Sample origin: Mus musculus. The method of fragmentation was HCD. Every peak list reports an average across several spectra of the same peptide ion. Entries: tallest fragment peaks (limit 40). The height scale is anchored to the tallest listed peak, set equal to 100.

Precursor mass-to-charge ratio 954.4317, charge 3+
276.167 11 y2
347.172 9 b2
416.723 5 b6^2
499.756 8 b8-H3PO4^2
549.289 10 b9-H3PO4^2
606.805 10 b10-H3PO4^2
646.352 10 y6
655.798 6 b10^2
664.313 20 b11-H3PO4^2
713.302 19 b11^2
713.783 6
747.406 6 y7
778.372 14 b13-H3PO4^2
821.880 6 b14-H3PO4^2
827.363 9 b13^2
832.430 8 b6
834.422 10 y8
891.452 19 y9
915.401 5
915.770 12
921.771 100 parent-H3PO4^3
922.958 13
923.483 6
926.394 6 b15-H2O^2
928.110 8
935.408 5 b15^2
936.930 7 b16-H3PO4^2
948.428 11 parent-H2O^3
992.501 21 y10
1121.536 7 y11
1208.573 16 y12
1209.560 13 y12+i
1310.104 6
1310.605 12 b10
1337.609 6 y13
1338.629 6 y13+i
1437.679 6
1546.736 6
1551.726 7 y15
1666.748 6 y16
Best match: (+144.10)-SDISERPS(+79.97)VDDVESETGSTGALETR
Confidence: 0.95
Elemental formula: C109[13C]3H186N32[15N]O52P
Intensity explained: 85%
Bonds covered: 14 of 24
Protein match: Phospholipid transfer protein C2CD2L (C2cd2l, Q80X80)
Species: Mus musculus